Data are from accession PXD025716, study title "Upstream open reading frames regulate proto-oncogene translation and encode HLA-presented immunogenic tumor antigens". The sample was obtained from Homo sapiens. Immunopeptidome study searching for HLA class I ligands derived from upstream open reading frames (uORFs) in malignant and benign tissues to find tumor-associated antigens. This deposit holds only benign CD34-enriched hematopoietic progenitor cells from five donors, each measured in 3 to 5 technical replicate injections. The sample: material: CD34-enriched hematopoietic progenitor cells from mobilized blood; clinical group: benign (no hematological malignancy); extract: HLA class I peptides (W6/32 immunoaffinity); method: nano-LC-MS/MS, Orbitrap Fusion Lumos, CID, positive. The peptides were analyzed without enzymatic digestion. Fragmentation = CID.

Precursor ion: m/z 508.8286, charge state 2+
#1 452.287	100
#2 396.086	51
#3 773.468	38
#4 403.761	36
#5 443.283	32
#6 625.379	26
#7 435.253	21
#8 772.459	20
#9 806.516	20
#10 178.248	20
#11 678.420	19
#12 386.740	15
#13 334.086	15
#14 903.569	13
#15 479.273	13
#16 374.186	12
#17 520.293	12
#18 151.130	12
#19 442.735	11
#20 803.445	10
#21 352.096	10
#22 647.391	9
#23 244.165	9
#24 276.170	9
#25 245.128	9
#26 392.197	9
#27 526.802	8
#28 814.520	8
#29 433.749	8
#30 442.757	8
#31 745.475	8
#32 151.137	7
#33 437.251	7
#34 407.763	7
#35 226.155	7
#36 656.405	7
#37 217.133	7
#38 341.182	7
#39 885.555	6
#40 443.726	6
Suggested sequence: IPKSKFLAL [high, 99%]
Formula: C50H85N11O11
Precursor error: -0.3 ppm
Backbone bonds with an ion: 5 of 8
From protein: Protein 4.1 (EPB41, P11171)
Position in protein: 495-503
Protein's organism: Homo sapiens
Peak assignments:
#1 452.287	100 [y8(2+)]
#2 396.086	51 [n/a]
#3 773.468	38 [n/a]
#4 403.761	36 [y7(2+)]
#5 443.283	32 [b8(2+)]
#6 625.379	26 [n/a]
#7 435.253	21 [n/a]
#8 772.459	20 [n/a]
#9 806.516	20 [y7]
#10 178.248	20 [n/a]
#11 678.420	19 [y6]
#12 386.740	15 [n/a]
#13 334.086	15 [n/a]
#14 903.569	13 [y8]
#15 479.273	13 [n/a]
#16 374.186	12 [n/a]
#17 520.293	12 [n/a]
#18 151.130	12 [n/a]
#19 442.735	11 [n/a]
#20 803.445	10 [n/a]
#21 352.096	10 [n/a]
#22 647.391	9 [n/a]
#23 244.165	9 [n/a]
#24 276.170	9 [n/a]
#25 245.128	9 [n/a]
#26 392.197	9 [n/a]
#27 526.802	8 [n/a]
#28 814.520	8 [b7]
#29 433.749	8 [n/a]
#30 442.757	8 [n/a]
#31 745.475	8 [n/a]
#32 151.137	7 [n/a]
#33 437.251	7 [n/a]
#34 407.763	7 [b7(2+)]
#35 226.155	7 [n/a]
#36 656.405	7 [n/a]
#37 217.133	7 [n/a]
#38 341.182	7 [n/a]
#39 885.555	6 [b8]
#40 443.726	6 [n/a]